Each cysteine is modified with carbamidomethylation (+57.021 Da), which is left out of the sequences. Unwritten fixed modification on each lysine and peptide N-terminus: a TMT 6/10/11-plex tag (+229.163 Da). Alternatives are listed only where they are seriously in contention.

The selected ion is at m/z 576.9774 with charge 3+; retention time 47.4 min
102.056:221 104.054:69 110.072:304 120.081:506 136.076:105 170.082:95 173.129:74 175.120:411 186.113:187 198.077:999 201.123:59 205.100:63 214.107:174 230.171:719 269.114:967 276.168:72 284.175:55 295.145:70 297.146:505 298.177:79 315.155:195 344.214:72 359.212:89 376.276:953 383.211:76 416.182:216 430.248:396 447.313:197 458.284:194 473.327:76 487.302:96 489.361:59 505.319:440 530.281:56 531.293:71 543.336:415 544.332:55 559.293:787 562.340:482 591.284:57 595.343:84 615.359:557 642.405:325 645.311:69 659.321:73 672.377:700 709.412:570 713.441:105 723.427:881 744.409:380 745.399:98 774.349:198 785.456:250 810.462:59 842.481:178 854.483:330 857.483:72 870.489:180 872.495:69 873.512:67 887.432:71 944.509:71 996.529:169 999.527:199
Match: EAIVAEIEDFHAR - 0.99
Molecular formula: C74[13C]4H122N19[15N]O24
Precursor mass error: +3.4 ppm
Share of listed intensity explained: 25%
Bond coverage: 11 of 12
Source protein: Mitogen-activated protein kinase 7 (MAPK7, Q13164)
Position in protein: 379-391
Taxon: Homo sapiens
Identified fragments:
| m/z | ion |
|---|---|
| 230.171 | cleaved tag |
| 120.081 | imm F |
| 543.336 | b3 |
| 175.120 | y1 |
| 430.248 | b2 |
| 642.405 | b4 |
| 110.072 | imm H |
| 102.056 | imm E |
| 774.349 | y6 |
| 842.481 | b6 |
| 713.441 | b5 |
| 359.212 | b1 |
| 383.211 | y3 |
| 887.432 | y7 |
| 645.311 | y5 |
| 530.281 | y4 |

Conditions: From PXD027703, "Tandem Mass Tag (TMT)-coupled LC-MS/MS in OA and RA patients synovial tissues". Sample source (organism): Homo sapiens. Recorded for this sample: run type: fraction series; material: synovial tissue; mixed groups: rheumatoid arthritis pools and osteoarthritis pools; extract: high pH reversed-phase peptide fraction. The protease used was trypsin. Fragmentation by HCD; spectra measured on Q Exactive.